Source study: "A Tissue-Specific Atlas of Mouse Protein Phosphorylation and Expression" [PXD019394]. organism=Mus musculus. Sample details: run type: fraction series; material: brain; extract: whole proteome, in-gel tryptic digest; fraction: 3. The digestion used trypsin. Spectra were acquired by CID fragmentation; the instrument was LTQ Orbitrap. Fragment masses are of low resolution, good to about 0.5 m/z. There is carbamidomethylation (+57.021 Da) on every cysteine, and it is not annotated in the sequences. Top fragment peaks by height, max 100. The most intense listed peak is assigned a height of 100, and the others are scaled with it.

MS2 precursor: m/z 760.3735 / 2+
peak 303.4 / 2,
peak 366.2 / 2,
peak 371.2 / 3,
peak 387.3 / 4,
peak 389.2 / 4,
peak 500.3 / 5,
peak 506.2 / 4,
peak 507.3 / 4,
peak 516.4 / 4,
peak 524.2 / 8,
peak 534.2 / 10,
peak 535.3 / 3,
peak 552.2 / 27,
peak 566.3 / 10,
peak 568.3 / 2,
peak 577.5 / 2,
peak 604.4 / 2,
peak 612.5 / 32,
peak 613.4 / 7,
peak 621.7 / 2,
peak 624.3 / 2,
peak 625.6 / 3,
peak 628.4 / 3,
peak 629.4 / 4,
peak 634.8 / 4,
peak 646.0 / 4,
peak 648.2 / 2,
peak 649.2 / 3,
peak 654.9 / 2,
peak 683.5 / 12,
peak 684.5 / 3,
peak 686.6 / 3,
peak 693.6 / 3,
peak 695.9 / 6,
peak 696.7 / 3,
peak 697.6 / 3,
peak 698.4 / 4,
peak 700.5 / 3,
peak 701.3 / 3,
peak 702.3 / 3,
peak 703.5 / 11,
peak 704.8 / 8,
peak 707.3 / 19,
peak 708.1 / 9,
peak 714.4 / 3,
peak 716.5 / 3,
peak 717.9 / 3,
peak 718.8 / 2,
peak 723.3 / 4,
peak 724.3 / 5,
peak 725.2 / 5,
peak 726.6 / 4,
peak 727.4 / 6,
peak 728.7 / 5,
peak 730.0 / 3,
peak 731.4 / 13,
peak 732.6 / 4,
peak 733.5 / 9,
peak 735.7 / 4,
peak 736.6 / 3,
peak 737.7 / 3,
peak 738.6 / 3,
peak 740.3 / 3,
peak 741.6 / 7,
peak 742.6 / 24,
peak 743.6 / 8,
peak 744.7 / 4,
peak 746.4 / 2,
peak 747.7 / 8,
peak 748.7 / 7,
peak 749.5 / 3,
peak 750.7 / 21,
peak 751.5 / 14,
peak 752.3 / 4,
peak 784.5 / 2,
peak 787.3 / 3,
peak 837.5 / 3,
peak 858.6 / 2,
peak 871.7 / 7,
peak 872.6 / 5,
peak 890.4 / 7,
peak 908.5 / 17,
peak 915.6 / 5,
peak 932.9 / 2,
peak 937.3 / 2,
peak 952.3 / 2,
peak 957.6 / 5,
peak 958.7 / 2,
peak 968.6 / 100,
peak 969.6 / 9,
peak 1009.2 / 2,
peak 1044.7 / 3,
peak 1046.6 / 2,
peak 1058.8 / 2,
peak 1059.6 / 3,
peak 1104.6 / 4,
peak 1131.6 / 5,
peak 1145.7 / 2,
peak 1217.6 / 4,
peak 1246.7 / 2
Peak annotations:
y2	303.4
b4-18	371.2
b4	389.2
a5	524.2
b5-18	534.2
b5-18 iso1	535.3
b5	552.2
y10^2	566.3
y5	612.5
y5 iso1	613.4
b6	649.2
y6	683.5
y6 iso1	684.5
y7	784.5
b9-18	890.4
b9	908.5
y9	968.6
y9 iso1	969.6
b11	1104.6
y10	1131.6
b12	1217.6
y11	1246.7
Assignment: SGEDYPSTAPVIQR
Probability: 0.99
Modified residues: none
Formula: C65H102N18O24
Monoisotopic mass: 1518.7314 Da
Mass error: +0.7 ppm
Cleavages seen: 9 of 13
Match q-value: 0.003
Source protein: Neural cell adhesion molecule L1-like protein (Chl1, P70232)
Species: Mus musculus
Measured neutral mass: 1518.732 Da
Cleavage: one end was not made by the enzyme
Residues whose order the peaks leave open: S1-E3, P10-V11, Q13-R14